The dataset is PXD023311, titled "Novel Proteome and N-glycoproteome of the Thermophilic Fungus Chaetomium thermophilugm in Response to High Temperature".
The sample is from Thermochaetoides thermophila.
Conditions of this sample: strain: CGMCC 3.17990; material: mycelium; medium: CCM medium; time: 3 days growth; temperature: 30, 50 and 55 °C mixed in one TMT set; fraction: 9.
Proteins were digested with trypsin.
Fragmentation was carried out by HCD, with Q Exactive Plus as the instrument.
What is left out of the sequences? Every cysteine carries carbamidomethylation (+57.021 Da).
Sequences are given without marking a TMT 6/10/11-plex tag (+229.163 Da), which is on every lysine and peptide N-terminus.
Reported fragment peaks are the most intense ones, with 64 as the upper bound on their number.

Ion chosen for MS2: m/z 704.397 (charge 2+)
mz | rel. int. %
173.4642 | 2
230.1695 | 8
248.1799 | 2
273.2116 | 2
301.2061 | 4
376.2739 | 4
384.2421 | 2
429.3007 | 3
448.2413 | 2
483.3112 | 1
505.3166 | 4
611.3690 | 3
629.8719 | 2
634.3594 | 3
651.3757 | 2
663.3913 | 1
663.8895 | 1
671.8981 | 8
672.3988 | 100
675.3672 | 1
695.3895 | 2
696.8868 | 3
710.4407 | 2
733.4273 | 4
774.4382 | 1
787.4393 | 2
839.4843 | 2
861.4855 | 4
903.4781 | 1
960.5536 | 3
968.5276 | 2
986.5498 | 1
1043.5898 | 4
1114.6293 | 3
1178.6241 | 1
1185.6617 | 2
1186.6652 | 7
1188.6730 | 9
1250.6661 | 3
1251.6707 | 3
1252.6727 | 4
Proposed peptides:
* AM(+15.99)VQVEEK, firm, 99%
PTMs: oxidation on M2
Molecular formula: C55[13C]8H108N12[15N]2O19S
Share of listed intensity explained: 72%
Bond coverage: 7 of 7
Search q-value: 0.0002
Organism: Chaetomium thermophilum
Measured neutral mass: 1406.779 Da
Order not fixed by the main ion series: none
Fragment assignments: tag ion at 230.1695, a1 at 273.2116, b1 at 301.2061, y1 at 376.2739, b2-CH4SO at 384.2421, b2 at 448.2413, b3-CH4SO at 483.3112, y2 at 505.3166, b4-CH4SO at 611.3690, y3 at 634.3594, prec-CH4SO(2+) at 672.3988, b4 at 675.3672, prec-H2O(2+) at 695.3895, b5-CH4SO at 710.4407, y4 at 733.4273, b5 at 774.4382, b6-CH4SO at 839.4843, y5 at 861.4855, b6 at 903.4781, y6 at 960.5536, b7-CH4SO at 968.5276, y7-CH4SO at 1043.5898